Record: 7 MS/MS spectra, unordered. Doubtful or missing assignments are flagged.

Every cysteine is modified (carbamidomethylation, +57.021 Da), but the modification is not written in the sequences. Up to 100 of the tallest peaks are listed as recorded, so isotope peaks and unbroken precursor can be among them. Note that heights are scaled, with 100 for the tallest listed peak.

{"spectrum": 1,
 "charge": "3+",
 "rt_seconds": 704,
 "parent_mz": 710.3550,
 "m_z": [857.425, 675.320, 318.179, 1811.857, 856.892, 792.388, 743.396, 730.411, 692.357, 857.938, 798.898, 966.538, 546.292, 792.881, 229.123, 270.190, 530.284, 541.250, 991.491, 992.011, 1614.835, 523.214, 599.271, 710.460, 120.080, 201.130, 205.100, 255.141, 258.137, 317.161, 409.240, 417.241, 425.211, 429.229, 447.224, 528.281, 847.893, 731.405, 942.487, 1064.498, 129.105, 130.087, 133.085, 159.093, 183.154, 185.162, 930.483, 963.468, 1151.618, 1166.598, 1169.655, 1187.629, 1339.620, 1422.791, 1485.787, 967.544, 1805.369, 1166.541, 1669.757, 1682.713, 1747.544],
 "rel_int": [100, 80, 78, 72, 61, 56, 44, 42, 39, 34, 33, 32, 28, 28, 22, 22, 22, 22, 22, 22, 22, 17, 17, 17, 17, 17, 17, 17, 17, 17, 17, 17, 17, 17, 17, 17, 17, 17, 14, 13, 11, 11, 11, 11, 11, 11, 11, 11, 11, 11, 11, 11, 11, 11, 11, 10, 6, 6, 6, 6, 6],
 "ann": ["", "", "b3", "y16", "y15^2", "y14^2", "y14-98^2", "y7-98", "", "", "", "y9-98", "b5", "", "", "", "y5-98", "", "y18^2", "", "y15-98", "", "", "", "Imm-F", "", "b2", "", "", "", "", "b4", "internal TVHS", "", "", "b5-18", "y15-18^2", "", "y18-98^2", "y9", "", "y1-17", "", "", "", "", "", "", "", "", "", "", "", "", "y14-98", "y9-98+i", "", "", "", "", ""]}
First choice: FGIVEGLM(ox)TTVHSIT(ph)ATQK (weak); else FGIVEGLM(ox)TTVHSITAT(ph)QK (weak); else FGIVEGLM(ox)TTVHS(ph)ITATQK (very weak)

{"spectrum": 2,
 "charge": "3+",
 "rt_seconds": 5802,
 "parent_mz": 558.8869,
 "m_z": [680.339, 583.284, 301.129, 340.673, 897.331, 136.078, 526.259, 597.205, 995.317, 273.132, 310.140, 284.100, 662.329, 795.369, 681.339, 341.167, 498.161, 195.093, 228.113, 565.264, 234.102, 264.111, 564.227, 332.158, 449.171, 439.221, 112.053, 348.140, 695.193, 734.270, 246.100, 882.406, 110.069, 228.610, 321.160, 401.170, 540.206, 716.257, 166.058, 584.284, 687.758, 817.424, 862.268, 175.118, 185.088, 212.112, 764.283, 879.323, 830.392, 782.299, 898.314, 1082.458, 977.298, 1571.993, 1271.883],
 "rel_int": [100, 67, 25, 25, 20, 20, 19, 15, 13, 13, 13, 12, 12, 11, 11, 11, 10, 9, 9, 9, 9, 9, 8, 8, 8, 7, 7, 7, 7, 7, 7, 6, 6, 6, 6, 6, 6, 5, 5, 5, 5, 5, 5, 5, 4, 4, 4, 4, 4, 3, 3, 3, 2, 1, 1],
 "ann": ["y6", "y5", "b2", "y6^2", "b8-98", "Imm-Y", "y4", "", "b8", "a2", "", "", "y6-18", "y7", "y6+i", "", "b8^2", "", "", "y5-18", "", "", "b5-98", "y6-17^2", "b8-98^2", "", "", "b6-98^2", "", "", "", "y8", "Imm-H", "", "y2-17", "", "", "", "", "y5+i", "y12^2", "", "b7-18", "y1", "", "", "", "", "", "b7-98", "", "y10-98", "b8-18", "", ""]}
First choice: YHGHS(ph)MSDPGSTYR (strong)
Modified residues: phosphorylation on S5 | Formula: C67H96N21O26PS | Cleavages seen: 7 of 13 | Residues whose order the peaks leave open: Y1-H2, G3-M6, S11-Y13

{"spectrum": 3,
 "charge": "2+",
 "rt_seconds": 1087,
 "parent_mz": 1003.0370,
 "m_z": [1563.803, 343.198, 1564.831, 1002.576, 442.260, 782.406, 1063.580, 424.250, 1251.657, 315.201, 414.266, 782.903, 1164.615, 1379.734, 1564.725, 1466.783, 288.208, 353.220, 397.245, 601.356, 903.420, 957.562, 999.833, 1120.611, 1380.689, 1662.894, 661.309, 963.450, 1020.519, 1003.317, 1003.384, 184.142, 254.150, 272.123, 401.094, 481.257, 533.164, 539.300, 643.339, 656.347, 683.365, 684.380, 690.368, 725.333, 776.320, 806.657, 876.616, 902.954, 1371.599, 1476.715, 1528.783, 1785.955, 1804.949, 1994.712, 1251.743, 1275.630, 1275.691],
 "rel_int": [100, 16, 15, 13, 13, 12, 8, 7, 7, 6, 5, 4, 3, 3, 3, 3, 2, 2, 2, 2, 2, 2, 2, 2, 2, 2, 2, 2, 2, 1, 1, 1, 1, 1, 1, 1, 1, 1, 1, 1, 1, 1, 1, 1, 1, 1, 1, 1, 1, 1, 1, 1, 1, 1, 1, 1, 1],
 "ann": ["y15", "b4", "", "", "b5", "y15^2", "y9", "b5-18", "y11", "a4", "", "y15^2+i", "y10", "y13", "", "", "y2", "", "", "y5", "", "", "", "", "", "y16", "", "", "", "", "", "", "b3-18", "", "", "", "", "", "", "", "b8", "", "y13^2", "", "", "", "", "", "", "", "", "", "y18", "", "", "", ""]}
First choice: VTAAVPSGASTGIYEALELR (very strong)
Modified residues: none | Formula: C88H145N23O30 | Cleavages seen: 10 of 19 | Residues whose order the peaks leave open: V1-T2, P6-S7, G12-E15, A16-E18, L19-R20

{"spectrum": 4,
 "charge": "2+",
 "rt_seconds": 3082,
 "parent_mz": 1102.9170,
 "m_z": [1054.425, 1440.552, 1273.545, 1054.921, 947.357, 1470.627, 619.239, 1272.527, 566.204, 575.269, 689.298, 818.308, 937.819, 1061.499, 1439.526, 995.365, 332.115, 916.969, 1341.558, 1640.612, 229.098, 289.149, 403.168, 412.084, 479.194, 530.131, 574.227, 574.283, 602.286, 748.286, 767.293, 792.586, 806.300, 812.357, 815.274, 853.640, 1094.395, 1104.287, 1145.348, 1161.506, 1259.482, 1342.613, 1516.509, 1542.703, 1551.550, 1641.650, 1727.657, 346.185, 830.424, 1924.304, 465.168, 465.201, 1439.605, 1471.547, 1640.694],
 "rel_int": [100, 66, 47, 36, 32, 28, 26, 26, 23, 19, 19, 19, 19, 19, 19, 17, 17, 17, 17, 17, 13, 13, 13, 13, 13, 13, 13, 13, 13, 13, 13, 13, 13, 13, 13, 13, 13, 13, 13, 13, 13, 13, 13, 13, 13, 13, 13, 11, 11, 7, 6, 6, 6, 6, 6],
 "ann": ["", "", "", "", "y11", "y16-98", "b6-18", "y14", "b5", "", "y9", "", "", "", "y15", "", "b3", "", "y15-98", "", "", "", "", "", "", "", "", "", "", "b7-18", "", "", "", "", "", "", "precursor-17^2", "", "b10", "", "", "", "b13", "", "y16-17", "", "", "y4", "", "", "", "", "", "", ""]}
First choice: DTDFSAES(ph)PDLEEDGGGGGGGR (strong)
Modified residues: phosphorylation on S8 | Formula: C84H126N25O43P | Cleavages seen: 8 of 21 | Residues whose order the peaks leave open: D1-D3, F4-S5, A6-E7, P9-D10, D14-G18, G19-R22

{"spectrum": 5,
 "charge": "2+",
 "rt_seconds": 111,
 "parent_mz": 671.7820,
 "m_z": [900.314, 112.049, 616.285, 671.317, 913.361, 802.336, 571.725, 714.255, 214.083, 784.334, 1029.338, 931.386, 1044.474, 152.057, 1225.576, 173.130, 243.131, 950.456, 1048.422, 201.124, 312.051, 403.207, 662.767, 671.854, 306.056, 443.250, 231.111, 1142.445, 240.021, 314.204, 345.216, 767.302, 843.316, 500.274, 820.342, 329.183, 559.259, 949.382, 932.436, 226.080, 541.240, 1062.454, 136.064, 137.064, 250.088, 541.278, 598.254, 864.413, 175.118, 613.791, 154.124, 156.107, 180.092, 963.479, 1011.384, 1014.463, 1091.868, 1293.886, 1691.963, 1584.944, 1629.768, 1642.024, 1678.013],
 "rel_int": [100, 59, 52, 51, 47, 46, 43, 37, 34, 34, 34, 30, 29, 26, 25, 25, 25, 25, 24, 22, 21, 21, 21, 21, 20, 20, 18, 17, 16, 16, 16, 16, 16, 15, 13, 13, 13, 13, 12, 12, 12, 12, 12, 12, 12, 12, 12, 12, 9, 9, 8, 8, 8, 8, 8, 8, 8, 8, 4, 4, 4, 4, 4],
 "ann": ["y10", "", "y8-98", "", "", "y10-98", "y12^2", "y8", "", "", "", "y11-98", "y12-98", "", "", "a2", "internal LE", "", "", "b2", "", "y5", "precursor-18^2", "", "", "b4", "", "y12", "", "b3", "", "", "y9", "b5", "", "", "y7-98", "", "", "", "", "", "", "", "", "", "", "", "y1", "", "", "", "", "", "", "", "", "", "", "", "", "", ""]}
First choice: SLLEGEGSS(ph)GGGGR (moderate); else SLLEGEGS(ph)SGGGGR (very weak)
Organism: Homo sapiens

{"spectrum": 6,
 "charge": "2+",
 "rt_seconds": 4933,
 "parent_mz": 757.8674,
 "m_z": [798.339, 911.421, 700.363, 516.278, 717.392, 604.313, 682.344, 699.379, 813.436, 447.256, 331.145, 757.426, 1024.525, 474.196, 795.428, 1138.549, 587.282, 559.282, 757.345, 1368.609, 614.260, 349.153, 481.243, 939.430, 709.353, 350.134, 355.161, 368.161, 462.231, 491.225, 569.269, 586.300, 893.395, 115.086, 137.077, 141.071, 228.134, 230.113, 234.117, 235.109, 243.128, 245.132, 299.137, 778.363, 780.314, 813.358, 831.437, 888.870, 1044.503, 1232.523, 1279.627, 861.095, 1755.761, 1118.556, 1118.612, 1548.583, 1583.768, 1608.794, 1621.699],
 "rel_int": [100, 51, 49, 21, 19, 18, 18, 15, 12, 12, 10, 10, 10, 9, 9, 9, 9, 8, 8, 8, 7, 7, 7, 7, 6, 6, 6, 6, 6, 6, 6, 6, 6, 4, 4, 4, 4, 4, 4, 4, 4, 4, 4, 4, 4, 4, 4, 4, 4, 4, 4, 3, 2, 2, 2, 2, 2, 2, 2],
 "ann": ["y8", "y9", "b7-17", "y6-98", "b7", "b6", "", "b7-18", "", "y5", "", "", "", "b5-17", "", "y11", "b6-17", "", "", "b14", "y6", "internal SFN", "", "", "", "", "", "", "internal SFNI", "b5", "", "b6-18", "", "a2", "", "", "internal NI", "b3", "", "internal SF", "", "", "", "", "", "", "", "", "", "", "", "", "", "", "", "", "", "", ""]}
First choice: AASFNIIPSS(ph)TGAAK (strong)
Modified residues: phosphorylation on S10 | Formula: C63H104N17O24P | Cleavages seen: 8 of 14 | Residues whose order the peaks leave open: A1-S3, P8-S9, T11-A14

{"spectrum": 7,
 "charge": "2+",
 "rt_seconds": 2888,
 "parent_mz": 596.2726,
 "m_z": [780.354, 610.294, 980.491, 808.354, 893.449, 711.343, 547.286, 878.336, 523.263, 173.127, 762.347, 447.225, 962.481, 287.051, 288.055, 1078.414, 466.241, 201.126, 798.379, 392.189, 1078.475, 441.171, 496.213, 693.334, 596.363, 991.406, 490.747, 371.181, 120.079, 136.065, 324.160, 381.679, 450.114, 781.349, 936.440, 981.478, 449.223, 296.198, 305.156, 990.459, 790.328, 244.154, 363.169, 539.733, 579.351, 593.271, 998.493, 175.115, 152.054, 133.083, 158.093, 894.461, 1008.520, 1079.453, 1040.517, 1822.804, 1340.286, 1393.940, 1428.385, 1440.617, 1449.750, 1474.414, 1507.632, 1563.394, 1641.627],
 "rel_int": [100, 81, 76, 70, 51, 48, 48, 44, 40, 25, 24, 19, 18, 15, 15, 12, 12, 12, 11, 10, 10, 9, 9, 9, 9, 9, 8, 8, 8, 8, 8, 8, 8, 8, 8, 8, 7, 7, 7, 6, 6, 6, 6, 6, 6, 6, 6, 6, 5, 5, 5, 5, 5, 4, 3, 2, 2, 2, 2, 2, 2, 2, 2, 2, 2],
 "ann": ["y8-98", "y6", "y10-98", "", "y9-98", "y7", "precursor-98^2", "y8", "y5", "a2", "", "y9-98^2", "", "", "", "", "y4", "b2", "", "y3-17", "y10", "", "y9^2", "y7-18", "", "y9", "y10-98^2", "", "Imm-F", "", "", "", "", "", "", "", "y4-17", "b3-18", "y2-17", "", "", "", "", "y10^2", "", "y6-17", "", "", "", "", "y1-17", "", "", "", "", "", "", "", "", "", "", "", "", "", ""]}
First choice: ISIS(ph)TSGGSFR (very strong)
Modified residues: phosphorylation on S4 | Formula: C47H79N14O20P | Cleavages seen: 7 of 10 | Organism: Homo sapiens | Residues whose order the peaks leave open: G8-R11

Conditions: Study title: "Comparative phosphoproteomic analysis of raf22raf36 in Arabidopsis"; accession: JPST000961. Derived from Arabidopsis thaliana. The study examines how the Raf-like kinases Raf36 and Raf22, which act downstream of SnRK2 kinases, shape abscisic acid (ABA) signalling in Arabidopsis. Phosphoproteomes of wild-type and raf22raf36-1 double mutant plants were compared to find proteins phosphorylated downstream of these kinases. Cleaved with trypsin. The peptides were measured on TripleTOF 5600.